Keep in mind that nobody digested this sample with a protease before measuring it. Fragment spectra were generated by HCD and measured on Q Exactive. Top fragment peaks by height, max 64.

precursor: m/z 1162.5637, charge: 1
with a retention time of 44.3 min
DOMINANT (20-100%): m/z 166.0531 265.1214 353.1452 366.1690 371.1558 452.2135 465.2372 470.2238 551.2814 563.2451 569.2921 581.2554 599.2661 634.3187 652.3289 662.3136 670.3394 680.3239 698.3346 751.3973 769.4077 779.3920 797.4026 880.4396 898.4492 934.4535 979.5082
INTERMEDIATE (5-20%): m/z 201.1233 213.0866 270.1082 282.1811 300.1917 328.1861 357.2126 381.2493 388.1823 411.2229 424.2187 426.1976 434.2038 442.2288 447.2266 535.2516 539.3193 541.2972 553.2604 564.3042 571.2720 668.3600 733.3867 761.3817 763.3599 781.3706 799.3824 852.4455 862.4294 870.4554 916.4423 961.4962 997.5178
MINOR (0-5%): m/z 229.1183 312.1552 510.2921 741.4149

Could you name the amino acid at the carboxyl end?
That is methionine (M).

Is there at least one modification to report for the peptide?
Yes. Present: oxidation on M11.

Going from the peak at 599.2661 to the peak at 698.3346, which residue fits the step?
The separation is 99.0685, consistent with valine (V) at residue mass 99.0684.

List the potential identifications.
EVPDGTVVTVM(+15.99)
Match probability: 0.99

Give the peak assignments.
y1 166.0531, a2 201.1233, PD internal 213.0866, b2 229.1183, y2 265.1214, PDG internal 270.1082, TVV-18 internal 282.1811, TVV internal 300.1917, VPD internal 312.1552, GTVV internal 357.2126, y3 366.1690, PDGT internal 371.1558, y4-18 447.2266, y4 465.2372, PDGTV internal 470.2238, y5 564.3042, PDGTVV internal 569.2921, a6 571.2720, b6-18 581.2554, b6 599.2661, a7 670.3394, b7-18 680.3239, b7 698.3346, a8 769.4077, b8-18 779.3920, b8 797.4026, a9 870.4554, b9-18 880.4396, b9 898.4492, y9-18 916.4423, y9 934.4535, b10-18 979.5082, b10 997.5178

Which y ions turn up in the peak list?
y1, y2, y3, y4, y5 and y9.

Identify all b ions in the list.
b2, b6, b7, b8, b9 and b10.

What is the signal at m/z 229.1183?
The m/z 229.1183 peak is b2, meaning the first 2 residues (EV), charge 1+.